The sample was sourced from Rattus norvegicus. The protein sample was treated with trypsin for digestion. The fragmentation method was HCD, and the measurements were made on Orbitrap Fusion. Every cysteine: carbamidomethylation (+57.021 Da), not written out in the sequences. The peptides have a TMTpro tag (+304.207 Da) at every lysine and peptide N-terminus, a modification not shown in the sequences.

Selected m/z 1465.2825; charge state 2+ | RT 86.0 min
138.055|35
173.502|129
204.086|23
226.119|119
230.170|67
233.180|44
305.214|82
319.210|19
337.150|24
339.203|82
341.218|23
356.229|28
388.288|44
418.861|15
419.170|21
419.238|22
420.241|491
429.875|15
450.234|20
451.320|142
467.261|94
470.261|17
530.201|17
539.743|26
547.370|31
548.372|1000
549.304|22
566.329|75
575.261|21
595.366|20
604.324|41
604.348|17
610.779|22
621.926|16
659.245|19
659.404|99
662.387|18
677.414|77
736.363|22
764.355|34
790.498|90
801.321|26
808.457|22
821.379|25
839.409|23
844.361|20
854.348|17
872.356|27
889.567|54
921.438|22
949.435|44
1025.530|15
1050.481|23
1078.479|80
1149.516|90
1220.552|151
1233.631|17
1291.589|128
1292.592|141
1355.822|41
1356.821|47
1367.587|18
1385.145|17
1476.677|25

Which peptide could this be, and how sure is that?
DPSCGQEAAAPSVPQLQVLEPK 99%

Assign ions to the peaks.
226.12 -> int(PQ) | 305.21 -> intact tag | 339.20 -> int(PQL) | 341.22 -> int(LQV) | 420.24 -> b1 | 451.32 -> y1 | 467.26 -> int(PQLQ) | 470.26 -> int(QVLE) | 530.20 -> int(PSCGQ) | 548.37 -> y2 | 566.33 -> int(PQLQV) | 604.32 -> b3 | 659.25 -> int(PSCGQE) | 659.40 -> y3-H2O | 677.41 -> y3 | 736.36 -> a4 | 764.36 -> b4 | 790.50 -> y4 | 821.38 -> b5 | 889.57 -> y5 | 921.44 -> a6 | 949.44 -> b6 | 1050.48 -> a7 | 1078.48 -> b7 | 1149.52 -> b8 | 1220.55 -> b9 | 1291.59 -> b10 | 1292.59 -> b10 isotope | 1355.82 -> y9 | 1356.82 -> y9 isotope

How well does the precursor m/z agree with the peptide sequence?
With a calculated m/z of 1465.2829, the error comes to -0.3 ppm.

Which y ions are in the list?
y1, y2, y3, y4, y5 and y9.

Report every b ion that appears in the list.
b1, b3, b4, b5, b6, b7, b8, b9 and b10.